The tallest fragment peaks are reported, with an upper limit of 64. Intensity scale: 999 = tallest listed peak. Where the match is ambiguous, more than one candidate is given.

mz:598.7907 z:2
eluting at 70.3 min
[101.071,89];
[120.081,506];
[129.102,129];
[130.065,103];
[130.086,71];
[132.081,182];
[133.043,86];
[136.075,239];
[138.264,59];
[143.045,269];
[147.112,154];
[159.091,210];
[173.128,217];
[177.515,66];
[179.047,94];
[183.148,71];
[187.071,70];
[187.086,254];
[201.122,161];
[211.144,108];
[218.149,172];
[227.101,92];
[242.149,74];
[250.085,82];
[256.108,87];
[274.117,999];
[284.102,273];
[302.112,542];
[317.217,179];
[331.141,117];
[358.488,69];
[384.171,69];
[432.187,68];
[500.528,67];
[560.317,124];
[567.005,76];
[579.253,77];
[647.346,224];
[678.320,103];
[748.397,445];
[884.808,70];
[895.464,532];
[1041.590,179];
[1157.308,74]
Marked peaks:
y1	147.112
y2	218.149
y3	317.217
y5	560.317
y6	647.346
y7	748.397
y8	895.464
b2	302.112
y1-H2O	129.102
y1-NH3	130.086
y2-NH3	201.122
b2-H2O	284.102
a2	274.117
int. SGW	331.141
int. TSGW	432.187
imm(F)	120.081
imm(W)	159.091
Potential peptides:
  DWFTSGWVAK: near certain, 99%
Intensity explained: 62%; Backbone bonds with an ion: 7 of 9; Source protein: CD151 antigen-like (LOC116307219, A0A6P8J841); Protein positions: 154-163; Precursor neutral mass: 1195.567 Da

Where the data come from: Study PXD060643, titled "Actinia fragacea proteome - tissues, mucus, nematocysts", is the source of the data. Organism: Actinia fragacea. Conditions of this sample: material: nematocysts; extract: SDT buffer protein extract, trypsin digest. Peptides were generated by digestion with trypsin. Data were collected on Q Exactive HF.